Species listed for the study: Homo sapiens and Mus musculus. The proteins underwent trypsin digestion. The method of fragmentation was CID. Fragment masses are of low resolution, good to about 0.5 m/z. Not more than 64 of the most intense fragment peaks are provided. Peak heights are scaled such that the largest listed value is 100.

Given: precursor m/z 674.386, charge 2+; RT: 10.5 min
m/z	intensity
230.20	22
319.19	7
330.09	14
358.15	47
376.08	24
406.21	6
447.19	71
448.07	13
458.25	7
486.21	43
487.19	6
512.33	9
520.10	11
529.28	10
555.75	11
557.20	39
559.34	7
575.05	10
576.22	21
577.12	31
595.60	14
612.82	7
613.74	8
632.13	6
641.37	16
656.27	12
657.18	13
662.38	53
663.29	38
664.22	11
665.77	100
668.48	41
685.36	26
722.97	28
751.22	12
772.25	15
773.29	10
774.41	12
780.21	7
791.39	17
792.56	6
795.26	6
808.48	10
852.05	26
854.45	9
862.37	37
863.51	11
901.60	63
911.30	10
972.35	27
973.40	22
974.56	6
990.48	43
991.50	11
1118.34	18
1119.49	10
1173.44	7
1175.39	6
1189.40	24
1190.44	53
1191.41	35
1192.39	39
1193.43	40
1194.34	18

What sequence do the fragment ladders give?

The precursor at m/z 674.386, charge 2+, has a neutral mass of 1346.757 Da.

Here is the y series, read from the C-terminus and starting from water plus a proton (19.018):
y1 376.08: +357.06 = K(+229.16)
y2 447.19: +71.11 = A
y3 576.22: +129.03 = E
y4 663.29: +87.07 = S
y5 791.39: +128.10 = Q
y6 862.37: +70.98 = A
y7 990.48: +128.11 = Q
The last y ion falls 357.28 short of MH+, which corresponds to Q with the terminal +229.16

b ladder, starting at 1.007 for a proton, read from the N-terminus:
b1 358.15: +357.14 = Q with the terminal +229.16
b2 486.21: +128.06 = Q
b3 557.20: +70.99 = A
b4 685.36: +128.16 = Q
b5 772.25: +86.89 = S
b7 972.35: +200.10 = tentatively A + E, or L/I + S, or T + V, order unknown
Final b -> MH+ less water: 357.40 = K(+229.16)

Peptide: [TMT6plex]-QQAQSEAK[TMT6plex] | calculated mass: 1346.756 Da.

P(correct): 99%
Assignments:
y1: 376.08
y2: 447.19
y3: 576.22
y4: 663.29
y5: 791.39
y6: 862.37
y7: 990.48
b1: 358.15
b2: 486.21
b3: 557.20
b4: 685.36
b5: 772.25
b7: 972.35
y3-NH3: 559.34
a1: 330.09
a2: 458.25
a3: 529.28
precursor-H2O++: 665.77
y2 13C: 448.07
b2 13C: 487.19
y4 13C: 664.22
y5 13C: 792.56
y6 13C: 863.51
y7 13C: 991.50